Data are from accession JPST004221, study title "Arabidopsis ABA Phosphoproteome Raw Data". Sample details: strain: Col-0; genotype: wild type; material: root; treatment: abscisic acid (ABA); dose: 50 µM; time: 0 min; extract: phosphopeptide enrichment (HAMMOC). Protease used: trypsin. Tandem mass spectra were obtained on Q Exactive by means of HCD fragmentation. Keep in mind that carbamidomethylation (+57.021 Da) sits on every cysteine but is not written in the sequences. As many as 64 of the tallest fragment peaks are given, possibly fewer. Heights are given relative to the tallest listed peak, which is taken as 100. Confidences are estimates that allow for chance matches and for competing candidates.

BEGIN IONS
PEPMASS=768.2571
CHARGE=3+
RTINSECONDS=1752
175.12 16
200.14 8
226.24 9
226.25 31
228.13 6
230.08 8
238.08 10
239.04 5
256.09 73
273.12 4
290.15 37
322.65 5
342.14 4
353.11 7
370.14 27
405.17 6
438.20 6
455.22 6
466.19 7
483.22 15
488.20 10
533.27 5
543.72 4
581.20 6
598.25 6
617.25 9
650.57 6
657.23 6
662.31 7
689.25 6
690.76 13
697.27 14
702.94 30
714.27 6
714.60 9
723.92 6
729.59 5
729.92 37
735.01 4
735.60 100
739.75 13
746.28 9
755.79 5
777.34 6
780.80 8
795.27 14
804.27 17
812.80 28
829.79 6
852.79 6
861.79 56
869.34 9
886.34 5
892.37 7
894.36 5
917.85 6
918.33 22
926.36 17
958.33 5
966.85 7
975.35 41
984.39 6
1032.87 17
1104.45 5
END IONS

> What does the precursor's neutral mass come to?
Neutral mass: 2301.749 Da; formula: (m/z − 1.00728) × 3.

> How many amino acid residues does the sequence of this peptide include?
Number of residues: 18.

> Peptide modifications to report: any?
Yes, it has phosphorylation on S1, oxidation on M8 and phosphorylation on T11.

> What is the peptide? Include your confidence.
S(ph)ADNLDEM(ox)EET(ph)DDEKDDR
Confidence in the match: very strong
Other possibilities: none

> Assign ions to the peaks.
p-H3PO4+++: 735.60
b3-H3PO4: 256.09
y13++: 861.79
y15++: 975.35
y2: 290.15
y13-H3PO4++: 812.80
b4-H3PO4: 370.14
y14++: 918.33
y15-H3PO4++: 926.36
y12++: 804.27
y16++: 1032.87
y1: 175.12
b5-H3PO4: 483.22
y12-H2O++: 795.27
y11-H3PO4++: 690.76
y11++: 739.75
y8-H3PO4++: 488.20
y14-H3PO4++: 869.34
y10-H3PO4++: 617.25
int. NL-CO: 200.14
int. DN: 230.08
y7: 892.37
y15-NH3++: 966.85
y5: 662.31
b5: 581.20
b6-H3PO4: 598.25
y3: 405.17
int. NL: 228.13
y15+++: 650.57
y6: 777.34
y13-H2O++: 852.79
y13-CH4SO++: 829.79
y10-H2O++: 657.23
y4: 533.27
y9-H3PO4: 1104.45
b16-H3PO4++: 958.33
b2: 239.04
y5-H2O++: 322.65
y2-NH3: 273.12